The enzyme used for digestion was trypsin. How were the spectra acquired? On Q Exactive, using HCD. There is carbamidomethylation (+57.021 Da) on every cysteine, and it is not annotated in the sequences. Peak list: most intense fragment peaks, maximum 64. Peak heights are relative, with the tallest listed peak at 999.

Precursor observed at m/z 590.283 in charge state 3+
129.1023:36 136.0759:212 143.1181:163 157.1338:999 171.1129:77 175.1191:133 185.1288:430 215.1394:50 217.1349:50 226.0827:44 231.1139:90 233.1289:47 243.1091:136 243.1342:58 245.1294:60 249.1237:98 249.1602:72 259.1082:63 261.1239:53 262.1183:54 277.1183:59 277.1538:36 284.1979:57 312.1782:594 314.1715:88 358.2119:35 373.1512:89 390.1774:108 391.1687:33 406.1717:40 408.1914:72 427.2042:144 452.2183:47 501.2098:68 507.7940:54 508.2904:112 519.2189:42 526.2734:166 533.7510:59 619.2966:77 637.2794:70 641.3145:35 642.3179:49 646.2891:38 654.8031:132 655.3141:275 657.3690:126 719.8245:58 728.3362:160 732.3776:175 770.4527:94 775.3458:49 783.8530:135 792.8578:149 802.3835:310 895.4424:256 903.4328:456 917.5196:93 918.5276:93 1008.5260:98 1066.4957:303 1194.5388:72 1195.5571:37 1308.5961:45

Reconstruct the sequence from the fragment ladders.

The precursor m/z of 590.283 at charge 3+ translates to a neutral mass of 1767.827 Da.

y ions read from the C-terminal end; the starting point is water plus a proton (19.018):
y1 175.1191: +156.1013 = R
y2 312.1782: +137.0591 = H
y3 427.2042: +115.0260 = D
y4 526.2734: +99.0692 = V
y5 655.3141: +129.0407 = E
y6 802.3835: +147.0694 = F
y7 903.4328: +101.0493 = T
y8 1066.4957: +163.0629 = Y
y10 1308.5961: +242.1004 = a gap that may be N + Q (this step gives no order)
Going from the last y ion to the whole peptide (MH+): 460.24 = a gap that this step does not resolve

The b series is read from the N-terminus and starts from a proton (1.007):
b2 185.1288: +184.1215 = a gap that may be A + L/I (this step gives no order)
b3 314.1715: +129.0427 = E

b 314.1715 plus y 1308.5961 differs from the neutral mass plus two protons by 147.07 = F

Combined: (184.1215 Da)EF(242.1004 Da)YTFEVDHR. These steps give only the mass of each gap.

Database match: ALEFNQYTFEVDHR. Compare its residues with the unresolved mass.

AL accounts for the 184.1215 gap (calc. 184.121).
NQ accounts for the 242.1004 gap (calc. 242.102).
Calculated mass 1767.822 Da; observed 1767.827 Da.

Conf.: 0.99
Peaks accounted for: {"y1": 175.1191, "y2": 312.1782, "y3": 427.2042, "y4": 526.2734, "y5": 655.3141, "y6": 802.3835, "y7": 903.4328, "y7++": 452.2183, "y8": 1066.4957, "y8++": 533.7510, "y10": 1308.5961, "y10++": 654.8031, "y11++": 728.3362, "y12++": 792.8578, "b2": 185.1288, "b3": 314.1715, "y10-NH3++": 646.2891, "y11-NH3++": 719.8245, "y12-H2O++": 783.8530, "a2": 157.1338, "LE-CO internal": 215.1394, "TF-H2O internal": 231.1139, "NQ internal": 243.1091, "LE internal": 243.1342, "TF internal": 249.1237, "EF-H2O internal": 259.1082, "FN internal": 262.1183, "EF internal": 277.1183, "FNQ internal": 390.1774, "NQY internal": 406.1717, "EFNQ internal": 519.2189, "imm(Y)": 136.0759}
Further peaks fit a co-eluting peptide: YPFLSANIPR, charge 2, m/z 589.32; its peaks: b2 261.1239, b3 408.1914, y6 657.3690, y7 770.4527, y8 917.5196